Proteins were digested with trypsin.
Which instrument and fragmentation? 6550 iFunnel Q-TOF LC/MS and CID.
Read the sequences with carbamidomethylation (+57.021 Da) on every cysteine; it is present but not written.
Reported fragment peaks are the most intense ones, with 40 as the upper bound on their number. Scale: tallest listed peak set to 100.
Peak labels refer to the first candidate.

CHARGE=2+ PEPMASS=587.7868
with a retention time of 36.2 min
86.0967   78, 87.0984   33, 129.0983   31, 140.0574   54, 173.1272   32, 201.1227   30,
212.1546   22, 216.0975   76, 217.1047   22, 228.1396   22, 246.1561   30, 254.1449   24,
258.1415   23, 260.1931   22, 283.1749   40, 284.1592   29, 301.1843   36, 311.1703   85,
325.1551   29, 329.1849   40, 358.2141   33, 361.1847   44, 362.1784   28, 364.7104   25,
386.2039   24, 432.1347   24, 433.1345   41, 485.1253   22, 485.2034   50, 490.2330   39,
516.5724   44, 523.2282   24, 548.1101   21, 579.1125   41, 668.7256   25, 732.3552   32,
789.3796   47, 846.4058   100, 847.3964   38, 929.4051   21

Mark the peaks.
Imm-L/I = 86.0967, internal SL-CO = 173.1272, internal SL = 201.1227, b(3) = 216.0975, y(2) = 246.1561, b(4)-H2O = 311.1703, b(4) = 329.1849, y(3) = 361.1847, b(5) = 386.2039, y(4) = 490.2330, y(6) = 732.3552, y(7) = 789.3796, y(8) = 846.4058, b(10) = 929.4051

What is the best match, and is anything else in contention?
GASLGGEIEDAR [0.99]